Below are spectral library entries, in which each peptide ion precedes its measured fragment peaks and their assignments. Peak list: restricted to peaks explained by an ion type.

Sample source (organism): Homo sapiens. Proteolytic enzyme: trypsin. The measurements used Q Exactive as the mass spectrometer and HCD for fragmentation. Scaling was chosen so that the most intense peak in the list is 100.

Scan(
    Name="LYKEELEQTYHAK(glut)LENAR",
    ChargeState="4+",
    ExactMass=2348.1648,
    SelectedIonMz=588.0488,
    mz_values=[101.07,102.06,110.07,136.08,175.12,215.14,240.13,243.13,246.16,249.16,258.14,277.15,292.17,360.20,489.24,526.78,602.33,608.31,658.83,663.34,713.86,714.35,787.38,844.45,915.49,1052.55],
    intensity_values=[21,30,58,100,36,11,10,9,7,50,7,22,8,15,18,23,18,9,11,10,7,17,7,22,42,17],
    ann=["Imm-Q","Imm-E","Imm-H","Imm-Y","y1","EL-CO internal","KE-H2O internal","EL internal","y2","a2","KE internal","b2","YK internal","y3","y4","y8++","y5","y9++","y10++","b5","y11-H2O++","y11-NH3++","y12++","y6","y7","y8"]
)
Conf.: 0.90